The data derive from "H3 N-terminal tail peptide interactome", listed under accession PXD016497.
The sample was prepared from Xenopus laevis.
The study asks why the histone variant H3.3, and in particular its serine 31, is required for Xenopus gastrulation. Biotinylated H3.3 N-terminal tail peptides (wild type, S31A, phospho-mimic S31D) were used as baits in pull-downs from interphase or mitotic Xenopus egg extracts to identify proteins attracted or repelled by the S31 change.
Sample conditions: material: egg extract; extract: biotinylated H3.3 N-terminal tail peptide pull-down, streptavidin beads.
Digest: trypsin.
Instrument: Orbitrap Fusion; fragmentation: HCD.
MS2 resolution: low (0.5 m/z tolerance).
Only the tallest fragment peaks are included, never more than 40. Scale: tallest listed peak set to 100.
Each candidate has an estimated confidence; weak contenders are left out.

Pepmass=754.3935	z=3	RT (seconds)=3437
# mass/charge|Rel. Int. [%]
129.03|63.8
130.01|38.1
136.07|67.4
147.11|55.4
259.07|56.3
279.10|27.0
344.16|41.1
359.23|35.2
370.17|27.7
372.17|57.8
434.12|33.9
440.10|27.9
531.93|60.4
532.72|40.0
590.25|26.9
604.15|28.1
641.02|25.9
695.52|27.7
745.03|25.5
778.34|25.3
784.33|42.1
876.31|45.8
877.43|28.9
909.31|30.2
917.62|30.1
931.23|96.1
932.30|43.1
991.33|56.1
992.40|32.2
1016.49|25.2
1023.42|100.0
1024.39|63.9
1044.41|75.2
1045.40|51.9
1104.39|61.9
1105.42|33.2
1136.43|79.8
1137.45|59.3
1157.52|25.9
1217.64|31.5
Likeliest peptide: EGRPSGEAFIILDTEEELKK
ID confidence: probable, 90%
PTMs: none | Calculated monoisotopic mass: 2260.1587 Da | Share of listed intensity explained: 47% | Cleavages seen: 9 of 19 | Taxon: Xenopus laevis | Order not shown by the fragments: E1-P4, S5-A8, T14-E16, E17-K19
What each peak is: 129.03: y1-18, 147.11: y1, 259.07: y4(2+), 370.17: y3-18, 440.10: b4, 784.33: b8, 876.31: y7, 877.43: y7 13C, 931.23: b9, 932.30: b9 13C, 991.33: y8, 992.40: y8 13C, 1044.41: b10, 1045.40: b10 13C, 1104.39: y9, 1105.42: y9 13C, 1157.52: b11, 1217.64: y10